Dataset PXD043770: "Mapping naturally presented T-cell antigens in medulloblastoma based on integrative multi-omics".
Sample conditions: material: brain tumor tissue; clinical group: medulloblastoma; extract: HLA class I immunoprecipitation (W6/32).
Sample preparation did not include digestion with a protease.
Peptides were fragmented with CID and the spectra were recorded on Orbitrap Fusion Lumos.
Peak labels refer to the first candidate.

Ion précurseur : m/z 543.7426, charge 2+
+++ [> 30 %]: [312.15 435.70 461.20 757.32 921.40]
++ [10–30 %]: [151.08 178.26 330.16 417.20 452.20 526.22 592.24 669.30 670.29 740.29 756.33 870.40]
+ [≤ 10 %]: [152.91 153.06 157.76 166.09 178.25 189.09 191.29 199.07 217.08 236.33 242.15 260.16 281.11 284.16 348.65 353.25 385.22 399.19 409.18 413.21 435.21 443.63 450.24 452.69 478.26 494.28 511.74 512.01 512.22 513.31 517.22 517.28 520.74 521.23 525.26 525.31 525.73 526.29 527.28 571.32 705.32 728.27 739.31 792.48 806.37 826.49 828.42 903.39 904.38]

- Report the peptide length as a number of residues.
  A total of 9 residues.

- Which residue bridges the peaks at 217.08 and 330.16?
  Gap: 113.08 | Match: leucine or isoleucine (L/I) | Residue mass: 113.08

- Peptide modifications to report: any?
  Yes, it has oxidation on M6.

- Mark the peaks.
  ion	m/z
y1	166.09
a2	189.09
b2-H2O	199.07
b2	217.08
y2	281.11
b3-H2O	312.15
b3	330.16
b4-H2O	399.19
b4	417.20
y7++	435.70
b8-H2O++	452.20
b8-NH3++	452.69
b8++	461.20
b5-H2O	527.28
y5	670.29
y6-H2O	739.31
y6-NH3	740.29
y6	757.32
b7	806.37
y7	870.40
b8-H2O	903.39
b8-NH3	904.38
b8	921.40

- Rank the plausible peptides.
  DTISKM[+15.9949]NDF, 99%

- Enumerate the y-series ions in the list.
  y1, y2, y5, y6 and y7.

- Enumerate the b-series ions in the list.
  b2, b3, b4, b7 and b8.

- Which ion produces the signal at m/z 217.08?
  The signal at m/z 217.08 corresponds to b2, namely the first 2 residues (DT), charge 1+.

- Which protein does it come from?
  Gamma-interferon-inducible protein 16 (IFI16, Q16666), residues 447 to 455.